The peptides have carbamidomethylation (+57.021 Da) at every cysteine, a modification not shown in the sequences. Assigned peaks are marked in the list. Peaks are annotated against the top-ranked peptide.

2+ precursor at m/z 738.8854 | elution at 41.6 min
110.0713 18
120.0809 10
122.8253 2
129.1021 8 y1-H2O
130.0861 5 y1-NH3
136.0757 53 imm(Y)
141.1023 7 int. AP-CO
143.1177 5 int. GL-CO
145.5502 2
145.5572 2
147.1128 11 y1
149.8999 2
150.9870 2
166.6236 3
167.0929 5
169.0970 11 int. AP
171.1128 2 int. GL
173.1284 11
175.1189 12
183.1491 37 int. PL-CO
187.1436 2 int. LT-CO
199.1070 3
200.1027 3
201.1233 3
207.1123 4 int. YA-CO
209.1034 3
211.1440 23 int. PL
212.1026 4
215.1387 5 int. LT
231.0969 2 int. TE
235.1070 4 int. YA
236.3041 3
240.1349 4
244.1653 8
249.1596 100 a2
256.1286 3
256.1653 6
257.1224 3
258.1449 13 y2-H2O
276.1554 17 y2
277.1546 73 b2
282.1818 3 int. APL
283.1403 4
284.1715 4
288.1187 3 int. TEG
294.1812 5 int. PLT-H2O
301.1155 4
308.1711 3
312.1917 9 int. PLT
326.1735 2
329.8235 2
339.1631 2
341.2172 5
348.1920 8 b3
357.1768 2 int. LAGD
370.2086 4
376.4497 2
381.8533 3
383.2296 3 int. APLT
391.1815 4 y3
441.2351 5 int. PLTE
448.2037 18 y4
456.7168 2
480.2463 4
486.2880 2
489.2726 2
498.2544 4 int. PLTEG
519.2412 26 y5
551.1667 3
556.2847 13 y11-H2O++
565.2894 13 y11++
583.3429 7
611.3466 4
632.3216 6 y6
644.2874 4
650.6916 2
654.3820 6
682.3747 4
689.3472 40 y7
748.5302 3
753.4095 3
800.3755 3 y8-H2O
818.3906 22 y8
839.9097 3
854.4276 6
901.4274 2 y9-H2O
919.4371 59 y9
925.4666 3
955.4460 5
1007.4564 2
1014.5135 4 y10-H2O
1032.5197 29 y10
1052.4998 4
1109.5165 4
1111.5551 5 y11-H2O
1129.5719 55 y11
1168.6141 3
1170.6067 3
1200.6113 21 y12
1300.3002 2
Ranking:
#1 LYAPLTEGLAGDEK - 99%
Elemental formula: C66H105N15O23
Monoisotopic mass: 1475.7508 Da
Share of listed intensity explained: 77%
Backbone bonds with an ion: 12 of 13
From protein: Collagen alpha-1(XIV) chain (COL14A1, Q05707)
Species: Homo sapiens
Precursor neutral mass: 1475.756 Da
Order taken from the database: L1-Y2

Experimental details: Taxon: Homo sapiens. A draft map of the human proteome built by deep proteomic profiling of 30 histologically normal human samples: 17 adult tissues, 7 fetal tissues and 6 purified primary blood cell types. Each sample was fractionated at protein level (SDS-PAGE gel) or peptide level (basic reversed-phase), and each fraction was analysed by high-resolution LC-MS/MS on two Orbitrap instruments. Fragmentation method: HCD.